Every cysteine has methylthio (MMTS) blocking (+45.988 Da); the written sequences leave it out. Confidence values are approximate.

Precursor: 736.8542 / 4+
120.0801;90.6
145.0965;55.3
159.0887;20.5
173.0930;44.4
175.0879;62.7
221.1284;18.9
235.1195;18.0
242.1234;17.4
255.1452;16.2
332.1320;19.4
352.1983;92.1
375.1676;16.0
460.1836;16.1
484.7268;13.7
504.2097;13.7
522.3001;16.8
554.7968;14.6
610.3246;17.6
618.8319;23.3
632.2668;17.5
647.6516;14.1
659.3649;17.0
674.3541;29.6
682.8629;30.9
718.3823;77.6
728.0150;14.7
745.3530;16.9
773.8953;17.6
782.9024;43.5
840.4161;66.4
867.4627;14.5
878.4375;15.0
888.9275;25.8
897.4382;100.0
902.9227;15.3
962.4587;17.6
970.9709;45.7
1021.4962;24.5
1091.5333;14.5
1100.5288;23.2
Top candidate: TAW[Oxidation]EQLGTTFNDEAQQQLAHHGLPHV
Estimated confidence: probable
Modifications: oxidation on W3 | Chemical formula: C129H190N38O42 | Precursor mass error: -0.8 ppm | Backbone bonds with an ion: 18 of 25 | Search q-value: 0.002 | From protein: GLOBIN domain-containing protein (HPBE_LOCUS8958, A0A183FNA3) | Protein's organism: Heligmosomoides polygyrus | Precursor neutral mass: 2943.388 Da | Residues the ladder does not order: T1-A2, G7-T8, Q16-L18, A19-H20, G22-L23, H25-V26
Peak labels:
* 120.0801 = immonium F
* 145.0965 = a2
* 173.0930 = b2
* 235.1195 = int PH
* 255.1452 = y2
* 352.1983 = y3
* 375.1676 = b3
* 460.1836 = int W[Oxidation]EQ
* 504.2097 = b4
* 522.3001 = y5
* 610.3246 = y11-NH3^2
* 618.8319 = y11^2
* 632.2668 = b5
* 647.6516 = y17^3
* 659.3649 = y6
* 674.3541 = y12-NH3^2
* 682.8629 = y12^2
* 718.3823 = y13^2
* 745.3530 = b6
* 773.8953 = y14-H2O^2
* 782.9024 = y14^2
* 840.4161 = y15^2
* 867.4627 = y8
* 888.9275 = y16-NH3^2
* 897.4382 = y16^2
* 962.4587 = y17-NH3^2
* 970.9709 = y17^2
* 1021.4962 = y18^2
* 1091.5333 = y20-H2O^2
* 1100.5288 = y20^2

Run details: The sample was prepared from Heligmosomoides polygyrus bakeri. L4 larvae collected 6 days post infection, cultured in vitro by sex; excretory-secretory proteins trypsin digested; LC-MS/MS on LTQ Orbitrap Elite (HCD); Mascot search against NCBInr Nematoda. Experimental condition: material: excretory-secretory products; time: L4 stage (6 days post infection). Proteins were proteolysed with trypsin. MS used: LTQ Orbitrap Elite.